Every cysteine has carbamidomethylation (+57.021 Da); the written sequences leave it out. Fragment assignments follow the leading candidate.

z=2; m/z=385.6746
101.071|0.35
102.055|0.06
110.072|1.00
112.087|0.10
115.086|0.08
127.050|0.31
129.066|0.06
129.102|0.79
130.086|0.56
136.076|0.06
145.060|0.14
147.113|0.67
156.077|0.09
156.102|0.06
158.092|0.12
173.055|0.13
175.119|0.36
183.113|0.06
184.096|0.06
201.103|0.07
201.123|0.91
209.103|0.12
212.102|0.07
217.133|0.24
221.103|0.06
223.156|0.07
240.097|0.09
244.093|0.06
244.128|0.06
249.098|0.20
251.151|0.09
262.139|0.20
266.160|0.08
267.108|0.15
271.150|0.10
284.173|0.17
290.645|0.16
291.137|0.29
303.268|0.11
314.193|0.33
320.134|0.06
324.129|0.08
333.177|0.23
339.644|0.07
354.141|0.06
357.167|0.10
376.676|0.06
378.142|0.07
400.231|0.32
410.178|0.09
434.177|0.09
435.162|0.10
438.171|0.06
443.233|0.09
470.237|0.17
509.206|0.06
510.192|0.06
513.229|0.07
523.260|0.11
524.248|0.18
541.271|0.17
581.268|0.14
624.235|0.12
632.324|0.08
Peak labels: immonium Q (101.071); immonium H (110.072); y1-18 (129.102); y1-17 (130.086); a2 (145.060); y1 (147.113); b2 (173.055); y2-18 (244.128); y2 (262.139); y5-18(2+) (290.645); y5-17(2+) (291.137); internal HAD (324.129); y3 (333.177); y6(2+) (357.167); parent-18(2+) (376.676); a4 (410.178); b4 (438.171); y4 (470.237); b5 (509.206); y5-17 (581.268); b6 (624.235)
Leading candidate: GDQHADK
Confidence in the match: almost certain, 99%
Modified residues: none; Chemical formula: C30H47N11O13; Monoisotopic mass: 769.3355 Da; Error: -1.1 ppm; Intensity explained: 48%; Bonds covered: 6 of 6; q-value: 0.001; Protein: Amphiphysin (AMPH, P49418); Taxon: Homo sapiens; Precursor neutral mass: 769.335 Da

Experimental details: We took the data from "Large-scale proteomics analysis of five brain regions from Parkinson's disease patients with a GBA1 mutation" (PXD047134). The sample under study is from Homo sapiens. Sample conditions: material: brain tissue; clinical group: control. The sample was digested using trypsin. These are HCD spectra acquired on Q Exactive HF.